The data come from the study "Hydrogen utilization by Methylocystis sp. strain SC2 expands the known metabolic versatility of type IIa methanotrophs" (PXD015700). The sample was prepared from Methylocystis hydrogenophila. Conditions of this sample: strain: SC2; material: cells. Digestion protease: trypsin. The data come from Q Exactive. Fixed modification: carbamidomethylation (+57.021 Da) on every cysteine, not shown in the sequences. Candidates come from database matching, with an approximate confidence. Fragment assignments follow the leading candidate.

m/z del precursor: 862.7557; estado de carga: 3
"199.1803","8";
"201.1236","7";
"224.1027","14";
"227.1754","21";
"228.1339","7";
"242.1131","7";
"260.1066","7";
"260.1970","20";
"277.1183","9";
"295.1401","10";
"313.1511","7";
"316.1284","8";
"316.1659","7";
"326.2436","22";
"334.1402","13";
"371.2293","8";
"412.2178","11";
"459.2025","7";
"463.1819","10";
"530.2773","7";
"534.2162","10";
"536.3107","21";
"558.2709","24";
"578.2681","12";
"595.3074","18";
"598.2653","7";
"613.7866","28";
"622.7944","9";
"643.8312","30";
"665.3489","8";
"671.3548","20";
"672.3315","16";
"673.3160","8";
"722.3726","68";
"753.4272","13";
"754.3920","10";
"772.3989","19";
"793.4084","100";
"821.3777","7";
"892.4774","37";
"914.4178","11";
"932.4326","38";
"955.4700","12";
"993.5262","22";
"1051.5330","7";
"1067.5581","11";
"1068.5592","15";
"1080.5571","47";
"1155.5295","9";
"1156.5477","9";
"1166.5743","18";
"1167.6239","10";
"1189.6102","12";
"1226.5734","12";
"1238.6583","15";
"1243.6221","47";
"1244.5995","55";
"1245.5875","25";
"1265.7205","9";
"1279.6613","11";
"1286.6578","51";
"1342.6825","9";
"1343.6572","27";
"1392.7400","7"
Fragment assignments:
mz,ion
201.1236,internal TV
224.1027,internal PGS-H2O
228.1339,internal VAG
242.1131,internal PGS
260.1066,internal CV
260.1970,y2
277.1183,internal EF
313.1511,internal PGSA
316.1284,internal GEF-H2O
334.1402,internal GEF
371.2293,y3-H2O
412.2178,internal PGSAV
459.2025,b4
463.1819,internal GEFE
530.2773,a5
536.3107,y4
558.2709,b5
665.3489,y5
671.3548,b6
722.3726,y6
754.3920,b7-H2O
772.3989,b7
793.4084,y7
892.4774,y8
914.4178,b8-H2O
932.4326,b8
993.5262,y9
1080.5571,y10
1155.5295,b11-H2O
1226.5734,b12-H2O
1243.6221,y11
1342.6825,y12
1343.6572,b13
Best match: LGQCVLTCPGSAVYSTVAGEFEIK
Confidence: 99%
Modifications: only the fixed ones; Elemental formula: C113H180N28O37S2; Monoisotopic mass: 2585.2506 Da; Error: -2.0 ppm; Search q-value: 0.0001; Neutral mass: 2585.245 Da